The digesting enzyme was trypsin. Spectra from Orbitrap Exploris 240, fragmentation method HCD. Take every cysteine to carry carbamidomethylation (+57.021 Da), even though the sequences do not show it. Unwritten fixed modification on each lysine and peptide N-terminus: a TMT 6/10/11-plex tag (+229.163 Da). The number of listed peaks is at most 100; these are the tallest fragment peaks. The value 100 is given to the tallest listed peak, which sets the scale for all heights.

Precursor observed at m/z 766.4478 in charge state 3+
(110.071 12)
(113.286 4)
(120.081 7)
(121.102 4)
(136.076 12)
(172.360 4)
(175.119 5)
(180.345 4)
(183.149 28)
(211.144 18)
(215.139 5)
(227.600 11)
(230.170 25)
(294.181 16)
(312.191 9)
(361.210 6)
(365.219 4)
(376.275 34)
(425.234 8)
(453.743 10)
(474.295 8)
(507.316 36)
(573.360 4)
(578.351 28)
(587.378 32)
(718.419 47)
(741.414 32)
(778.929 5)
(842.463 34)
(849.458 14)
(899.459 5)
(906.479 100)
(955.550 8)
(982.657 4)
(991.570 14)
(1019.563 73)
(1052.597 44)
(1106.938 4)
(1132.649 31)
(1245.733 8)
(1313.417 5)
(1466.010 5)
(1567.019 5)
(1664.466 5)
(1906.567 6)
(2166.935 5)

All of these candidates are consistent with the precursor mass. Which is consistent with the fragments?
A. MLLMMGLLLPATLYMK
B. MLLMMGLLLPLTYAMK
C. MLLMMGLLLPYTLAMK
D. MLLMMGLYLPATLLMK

B, i.e. MLLMMGLLLPLTYAMK. Totals of matched b and y ions: 13 for A, 16 for B, 14 for C and 9 for D.

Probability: 99%
Peaks accounted for: 376.275 y1; 507.316 y2; 578.351 y3; 741.414 y4; 842.463 y5; 955.550 y6; 1052.597 y7; 361.210 b1; 474.295 b2; 587.378 b3; 718.419 b4; 849.458 b5; 906.479 b6; 1019.563 b7; 1132.649 b8; 1245.733 b9; 991.570 a7; 183.149 LP-CO internal; 211.144 LP internal; 215.139 LT internal; 294.181 PLT-H2O internal; 312.191 PLT internal; 136.076 immonium Y; 230.170 intact tag